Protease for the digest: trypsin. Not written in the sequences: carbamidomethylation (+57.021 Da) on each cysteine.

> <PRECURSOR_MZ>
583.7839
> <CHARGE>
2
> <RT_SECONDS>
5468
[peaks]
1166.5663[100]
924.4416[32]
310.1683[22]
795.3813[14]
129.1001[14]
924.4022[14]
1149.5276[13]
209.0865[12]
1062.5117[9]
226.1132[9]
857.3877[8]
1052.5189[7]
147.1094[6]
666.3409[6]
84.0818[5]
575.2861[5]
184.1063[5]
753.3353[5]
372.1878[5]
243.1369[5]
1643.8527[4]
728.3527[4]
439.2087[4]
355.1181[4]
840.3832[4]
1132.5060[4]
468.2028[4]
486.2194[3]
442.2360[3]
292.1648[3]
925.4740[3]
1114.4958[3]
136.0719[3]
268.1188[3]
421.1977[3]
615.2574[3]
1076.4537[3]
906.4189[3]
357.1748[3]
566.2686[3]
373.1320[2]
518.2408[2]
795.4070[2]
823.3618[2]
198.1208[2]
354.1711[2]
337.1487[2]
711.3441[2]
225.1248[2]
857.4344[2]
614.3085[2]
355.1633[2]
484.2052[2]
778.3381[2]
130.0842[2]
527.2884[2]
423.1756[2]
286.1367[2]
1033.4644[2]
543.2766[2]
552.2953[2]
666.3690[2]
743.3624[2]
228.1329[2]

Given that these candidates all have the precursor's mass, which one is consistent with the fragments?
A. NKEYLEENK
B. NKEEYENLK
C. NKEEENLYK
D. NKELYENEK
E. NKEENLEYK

E, that is, NKEENLEYK. Count the b and y ions that match: 5 for A, 5 for B, 6 for C, 5 for D and 8 for E.

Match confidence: 99%
Peak annotations:
ion	m/z
precursor	1166.5663
y7	924.4416
y2	310.1683
y6	795.3813
y1-H2O	129.1001
b2-NH3	226.1132
b7	857.3877
y8	1052.5189
y1	147.1094
y5	666.3409
precursor-NH3²⁺	575.2861
b3	372.1878
b6	728.3527
y3	439.2087
b7-NH3	840.3832
int(EENL)	486.2194
y2-H2O	292.1648
immonium Y	136.0719
y3-H2O	421.1977
b5	615.2574
y7-H2O	906.4189
int(ENL)	357.1748
int(EEN)	373.1320
y8-NH3²⁺	518.2408
b3-H2O	354.1711
b6-NH3	711.3441
b3-NH3	355.1633
b4-NH3	484.2052
y1-NH3	130.0842
y4	552.2953